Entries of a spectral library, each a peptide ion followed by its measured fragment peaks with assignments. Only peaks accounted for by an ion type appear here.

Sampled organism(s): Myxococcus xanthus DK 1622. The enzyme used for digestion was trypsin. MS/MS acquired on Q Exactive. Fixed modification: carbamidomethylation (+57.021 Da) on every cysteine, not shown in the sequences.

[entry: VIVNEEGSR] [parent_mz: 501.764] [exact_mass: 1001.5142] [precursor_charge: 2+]
# Peak m/z, INTENSITY, Ion
72.082, 66, immonium V
84.045, 14, immonium E-H2O
86.097, 100, immonium L/I
102.055, 9, immonium E
175.119, 20, y1
185.165, 82, a2
213.160, 46, b2
226.083, 3, int(NE-H2O)
244.092, 3, int(NE)
319.173, 11, y3
448.213, 9, y4
577.255, 9, y5
674.272, 3, y6-NH3
691.301, 30, y6
790.369, 67, y7
Certainty: very strong, 99%

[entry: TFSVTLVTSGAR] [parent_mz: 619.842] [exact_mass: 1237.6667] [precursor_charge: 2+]
# Peak m/z, INTENSITY, Ion
86.097, 26, immonium L/I
120.081, 18, immonium F
159.113, 7, int(SV-CO)
169.097, 1, int(SV-H2O)
173.129, 2, int(VT-CO)
175.119, 14, y1
185.164, 2, int(LV-CO)
187.108, 3, int(SV)
187.144, 8, int(TL-CO)
201.123, 5, int(VT)
213.159, 3, int(LV)
215.138, 6, int(TL)
221.128, 100, a2
249.123, 37, b2
286.150, 2, y3-NH3
303.178, 2, y3
318.145, 30, b3-H2O
336.156, 11, b3
390.209, 7, y4
417.213, 6, b4-H2O
491.256, 22, y5
518.262, 2, b5-H2O
590.324, 30, y6
703.407, 22, y7
804.457, 54, y8
903.524, 15, y9
972.544, 2, y10-H2O
990.559, 52, y10
Certainty: very strong, 99%

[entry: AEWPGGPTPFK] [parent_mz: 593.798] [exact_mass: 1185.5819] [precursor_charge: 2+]
# Peak m/z, INTENSITY, Ion
84.045, 3, immonium E-H2O
84.081, 4, immonium K-NH3
102.055, 4, immonium E
120.081, 7, immonium F
127.087, 1, int(PG-CO)
129.102, 8, y1-H2O
130.086, 3, y1-NH3
147.113, 6, y1
155.082, 4, int(PG)
159.092, 100, immonium W
173.092, 11, a2
201.087, 13, b2
212.103, 2, int(PGG)
217.134, 2, int(PF-CO)
245.128, 2, int(PF)
294.180, 1, y2
316.128, 2, int(EW)
373.221, 1, y3-H2O
387.168, 2, b3
391.234, 12, y3
400.718, 11, y8++
410.202, 5, int(PGGPT)
485.247, 3, y9-NH3++
493.759, 1, y9++
646.354, 6, y6
703.376, 10, y7
782.424, 3, y8-H2O
800.426, 45, y8
986.508, 4, y9
Certainty: very strong, 99%

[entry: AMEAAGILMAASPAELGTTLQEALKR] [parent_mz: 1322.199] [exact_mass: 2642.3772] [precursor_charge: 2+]
# Peak m/z, INTENSITY, Ion
203.085, 8, b2
242.148, 2, int(LQ)
303.214, 6, y2
313.187, 7, int(AAGI)
332.127, 13, b3
355.233, 2, int(AGIL)
387.204, 2, int(LMAA)
403.165, 10, b4
416.298, 3, y3
442.229, 3, int(LQEA)
446.206, 3, a5
474.196, 10, b5
487.335, 8, y4
503.230, 2, a6
531.224, 26, b6
616.309, 16, a7
626.295, 2, b7-H2O
644.307, 39, b7
739.380, 10, b8-H2O
744.432, 7, y6
757.392, 29, b8
763.927, 3, y14++
857.521, 3, y7
870.423, 3, b9-H2O
888.435, 11, b9
944.014, 2, y18++
958.572, 6, y8
959.463, 14, b10
1000.542, 2, y19++
1030.502, 6, b11
1059.612, 2, y9
1085.599, 2, y21++
1116.635, 25, y10
1229.723, 16, y11
1313.181, 3, precursor-H2O++
1313.695, 6, precursor-NH3++
1358.748, 6, y12
1429.800, 5, y13
1509.830, 3, y14-NH3
1526.853, 100, y14
1613.887, 67, y15
1684.926, 50, y16
1755.956, 50, y17
1887.010, 41, y18
2170.173, 8, y21
Certainty: very strong, 99%

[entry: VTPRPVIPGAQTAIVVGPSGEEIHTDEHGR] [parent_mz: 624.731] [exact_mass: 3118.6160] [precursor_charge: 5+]
# Peak m/z, INTENSITY, Ion
226.119, 6, int(PGA)
232.141, 6, y2
270.181, 6, a3
354.177, 19, int(PGAQ)
369.199, 13, y3
371.157, 4, int(PSGE)
426.193, 5, y7++
450.284, 6, int(PRPV)
455.226, 6, int(PGAQT)
482.734, 4, y8++
488.556, 21, y13+++
498.244, 15, y4
500.200, 6, int(PSGEE)
507.561, 10, y14+++
526.262, 12, int(PGAQTA)
558.825, 5, b11++
563.367, 24, int(PRPVI)
600.350, 17, b12-H2O++
609.352, 10, b12++
613.273, 10, y5
635.867, 30, b13-H2O++
644.871, 18, b13++
650.398, 27, b6
674.795, 6, y12-H2O++
683.801, 23, y12++
701.415, 15, b14++
714.315, 25, y6
723.320, 9, y13-H2O++
732.328, 75, y13++
735.488, 15, a7
751.835, 13, y14-H2O++
760.839, 100, y14++
763.482, 74, b7
786.387, 8, y23+++
801.368, 5, y15-H2O++
810.373, 47, y15++
851.374, 37, y7
859.906, 17, y16++
964.462, 12, y8
988.601, 7, b10
1093.494, 9, y9
1279.558, 4, y11
1288.744, 4, b13
Certainty: very strong, 99%

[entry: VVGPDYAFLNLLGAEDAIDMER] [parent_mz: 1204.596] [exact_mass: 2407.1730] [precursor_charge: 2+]
# Peak m/z, INTENSITY, Ion
175.119, 19, y1
200.139, 46, int(LN-CO)
228.134, 41, int(LN)
242.151, 13, int(LGA)
270.108, 16, int(GPD)
300.154, 12, int(DAI)
369.178, 11, int(VGPD)
435.203, 21, y3
734.349, 100, y6
849.388, 47, y7
978.425, 39, y8
1049.465, 16, y9
1106.479, 83, y10
1219.567, 55, y11
1332.658, 19, y12
1446.717, 71, y13
1559.793, 49, b15
1706.854, 46, y15
Certainty: very strong, 99%